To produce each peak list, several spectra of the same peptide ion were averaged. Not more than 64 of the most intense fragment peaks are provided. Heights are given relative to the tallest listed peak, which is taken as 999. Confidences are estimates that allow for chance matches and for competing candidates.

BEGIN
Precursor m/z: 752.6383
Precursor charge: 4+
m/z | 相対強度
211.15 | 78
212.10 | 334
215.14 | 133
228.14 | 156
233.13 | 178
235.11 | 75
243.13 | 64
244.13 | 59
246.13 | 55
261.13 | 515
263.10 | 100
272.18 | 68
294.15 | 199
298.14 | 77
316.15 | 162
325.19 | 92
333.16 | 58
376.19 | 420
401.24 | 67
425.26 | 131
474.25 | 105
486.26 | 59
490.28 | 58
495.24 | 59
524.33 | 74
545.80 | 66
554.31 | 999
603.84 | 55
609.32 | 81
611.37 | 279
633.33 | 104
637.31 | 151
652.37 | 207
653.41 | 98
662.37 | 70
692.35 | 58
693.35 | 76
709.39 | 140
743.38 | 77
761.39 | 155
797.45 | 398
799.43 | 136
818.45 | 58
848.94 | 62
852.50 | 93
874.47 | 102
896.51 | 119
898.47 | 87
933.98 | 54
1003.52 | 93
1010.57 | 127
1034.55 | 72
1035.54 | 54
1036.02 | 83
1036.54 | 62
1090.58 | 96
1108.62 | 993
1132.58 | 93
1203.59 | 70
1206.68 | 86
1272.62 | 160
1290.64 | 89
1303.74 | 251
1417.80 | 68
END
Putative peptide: LSDLGFQIEEASWLN[Deamidated]PVPNVWSVHIR - 99%
Monoisotopic mass: 3006.5240 Da; Intensity explained: 49%; Cleavages seen: 17 of 25; Organism: Escherichia coli; Order taken from the database: L1-D3, L4-G5, E10-A11, W13-N15, H24-R26
What each peak is: internal-PN at 212.10; internal-IE-CO at 215.14; internal-IE at 243.13; b3-H2O at 298.14; b3 at 316.15; internal-GFQ at 333.16; y3 at 425.26; b5 at 486.26; y4 at 524.33; y9-NH3²⁺ at 545.80; y9²⁺ at 554.31; y10²⁺ at 603.84; y5 at 611.37; b6 at 633.33; y11²⁺ at 652.37; b7-H2O at 743.38; b7 at 761.39; y6 at 797.45; b8 at 874.47; y7 at 896.51; b9 at 1003.52; y8 at 1010.57; y9-NH3 at 1090.58; b11 at 1203.59; y10 at 1206.68; b12-H2O at 1272.62; b12 at 1290.64; y11 at 1303.74

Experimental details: This sample is of Escherichia coli origin. Fragmentation mode: HCD.